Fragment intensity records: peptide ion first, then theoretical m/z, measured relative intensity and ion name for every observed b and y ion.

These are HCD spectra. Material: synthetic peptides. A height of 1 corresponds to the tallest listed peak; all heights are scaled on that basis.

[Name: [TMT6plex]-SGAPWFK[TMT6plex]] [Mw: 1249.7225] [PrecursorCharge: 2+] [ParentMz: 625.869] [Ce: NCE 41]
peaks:
317.202  0.310 (b1)
374.224  0.750 (b2)
376.276  0.570 (y1)
445.261  1.000 (b3)
523.344  0.620 (y2)
542.314  0.140 (b4)
709.423  0.210 (y3)
728.393  0.220 (b5)
806.476  0.690 (y4)
875.461  0.080 (b6)
877.513  0.080 (y5)
934.535  0.080 (y6)

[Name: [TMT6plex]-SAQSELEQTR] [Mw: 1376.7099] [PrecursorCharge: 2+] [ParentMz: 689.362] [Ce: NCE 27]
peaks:
175.119  0.600 (y1)
276.167  0.090 (y2)
317.202  0.500 (b1)
388.239  0.400 (b2)
404.225  1.000 (y3)
516.298  0.310 (b3)
533.268  0.110 (y4)
603.330  0.080 (b4)
646.352  0.760 (y5)
732.373  0.900 (b5)
775.394  0.090 (y6)
845.457  0.310 (b6)
862.427  0.260 (y7)
974.499  0.610 (b7)
990.485  0.220 (y8)
1061.522  0.180 (y9)
1102.558  0.160 (b8)
1203.605  0.090 (b9)

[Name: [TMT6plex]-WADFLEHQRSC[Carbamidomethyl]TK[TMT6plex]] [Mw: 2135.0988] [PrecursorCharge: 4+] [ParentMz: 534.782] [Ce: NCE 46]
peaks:
376.276  0.210 (y1)
382.540  0.030 (y7+++)
416.250  0.170 (b1)
440.747  0.050 (y5++)
477.323  0.070 (y2)
487.287  0.180 (b2)
504.777  0.130 (y6++)
564.787  0.040 (b7++)
573.306  0.180 (y7++)
602.314  1.000 (b3)
628.817  0.030 (b8++)
637.354  0.040 (y3)
637.827  0.100 (y8++)
694.369  0.030 (y9++)
724.386  0.090 (y4)
749.382  0.160 (b4)
750.383  0.060 (b10++)
862.466  0.020 (b5)
991.509  0.050 (b6)

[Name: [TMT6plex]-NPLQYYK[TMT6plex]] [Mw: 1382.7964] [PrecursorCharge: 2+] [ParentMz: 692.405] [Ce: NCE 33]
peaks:
344.213  1.000 (b1)
376.276  0.250 (y1)
441.266  0.060 (b2)
520.803  0.080 (y6++)
539.339  0.230 (y2)
554.350  0.160 (b3)
682.409  0.210 (b4)
702.402  0.290 (y3)
830.461  0.230 (y4)
845.472  0.120 (b5)
943.545  0.060 (y5)
1008.535  0.080 (b6)
1040.598  0.750 (y6)

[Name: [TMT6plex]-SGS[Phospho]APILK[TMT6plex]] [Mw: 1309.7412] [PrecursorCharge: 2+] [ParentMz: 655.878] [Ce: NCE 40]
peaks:
317.202  0.190 (b1)
350.252  0.010 (y4++)
374.224  0.180 (b2)
376.276  1.000 (y1)
489.360  0.610 (y2)
541.222  0.010 (b3)
602.444  0.050 (y3)
699.497  0.420 (y4)
770.534  0.130 (y5)

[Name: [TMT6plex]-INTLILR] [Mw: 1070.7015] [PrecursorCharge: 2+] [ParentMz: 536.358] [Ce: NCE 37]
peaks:
175.119  1.000 (y1)
288.203  0.080 (y2)
343.254  0.230 (b1)
401.287  0.050 (y3)
457.297  0.120 (b2)
558.345  0.550 (b3)
615.419  0.080 (y5)
671.429  0.960 (b4)
729.462  0.400 (y6)
784.513  0.790 (b5)
897.597  0.230 (b6)

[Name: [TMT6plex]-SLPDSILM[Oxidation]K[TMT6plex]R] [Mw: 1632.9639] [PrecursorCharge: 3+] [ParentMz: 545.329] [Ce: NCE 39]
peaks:
175.119  0.382 (y1)
266.692  0.177 (y2++)
317.202  0.412 (b1)
430.286  0.662 (b2)
496.810  0.221 (y6++)
532.377  0.015 (y2)
602.850  0.059 (y8++)
642.366  1.000 (b4)
659.392  0.029 (y9++)
729.398  0.441 (b5)
842.482  0.177 (b6)
955.566  0.029 (b7)

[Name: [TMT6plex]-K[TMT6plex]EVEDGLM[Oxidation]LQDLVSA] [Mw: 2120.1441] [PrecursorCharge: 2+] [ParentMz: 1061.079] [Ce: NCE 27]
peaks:
177.087  0.020 (y2)
276.155  0.020 (y3)
587.428  0.020 (b1)
615.361  0.050 (b7++)
632.325  0.020 (y6)
688.878  0.150 (b8++)
716.471  0.030 (b2)
745.409  0.160 (y7)
809.450  0.230 (b10++)
815.539  0.030 (b3)
866.963  1.000 (b11++)
923.505  0.690 (b12++)
944.582  0.040 (b4)
973.039  0.480 (b13++)
1016.555  0.110 (b14++)
1059.609  0.190 (b5)
1062.550  0.010 (y10)
1116.630  0.010 (b6)
1229.714  0.050 (b7)
1376.750  0.030 (b8)
1489.834  0.020 (b9)
1617.892  0.010 (b10)

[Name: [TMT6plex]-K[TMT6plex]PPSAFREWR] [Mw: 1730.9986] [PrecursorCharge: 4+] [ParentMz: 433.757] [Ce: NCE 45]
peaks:
175.119  0.790 (y1)
294.218  1.000 (b1++)
323.675  0.020 (y4++)
342.744  0.110 (b2++)
350.182  0.010 (y8+++)
361.198  0.640 (y2)
391.270  0.010 (b3++)
397.209  0.010 (y5++)
414.929  0.020 (b7+++)
432.727  0.020 (y6++)
434.786  0.280 (b4++)
470.305  0.060 (b5++)
476.243  0.040 (y7++)
490.241  0.160 (y3)
524.770  0.170 (y8++)
543.839  0.010 (b6++)
573.296  0.210 (y9++)
587.428  0.110 (b1)
646.342  0.020 (y4)
793.410  0.010 (y5)
951.480  0.020 (y7)
1048.532  0.050 (y8)
1145.585  0.030 (y9)

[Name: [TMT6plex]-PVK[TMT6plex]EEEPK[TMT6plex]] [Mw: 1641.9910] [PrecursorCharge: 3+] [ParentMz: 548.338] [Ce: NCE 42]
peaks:
376.276  0.420 (y1)
392.278  0.100 (b3++)
426.291  0.120 (b2)
456.800  0.110 (b4++)
473.328  1.000 (y2)
521.321  0.270 (b5++)
585.842  0.340 (b6++)
602.371  0.100 (y3)
609.361  0.220 (y6++)
634.369  0.080 (b7++)
731.414  0.190 (y4)
860.456  0.180 (y5)
1170.677  0.110 (b6)

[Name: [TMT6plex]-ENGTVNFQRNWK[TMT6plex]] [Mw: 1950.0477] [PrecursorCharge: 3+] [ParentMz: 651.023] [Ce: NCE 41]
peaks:
359.213  0.460 (b1)
376.276  0.930 (y1)
416.753  0.050 (y4++)
473.256  0.260 (b2)
480.782  0.030 (y5++)
530.277  0.330 (b3)
554.317  0.060 (y6++)
562.355  0.540 (y2)
611.338  0.040 (y7++)
631.325  1.000 (b4)
638.336  0.160 (b9++)
660.872  0.070 (y8++)
676.398  0.540 (y3)
695.357  0.110 (b10++)
711.396  0.040 (y9++)
730.393  0.550 (b5)
739.907  0.120 (y10++)
788.397  0.100 (b11++)
796.928  0.240 (y11++)
832.499  0.040 (y4)
844.436  0.810 (b6)
991.505  0.140 (b7)
1107.626  0.050 (y6)
1119.563  0.090 (b8)
1221.669  0.110 (y7)
1320.737  0.050 (y8)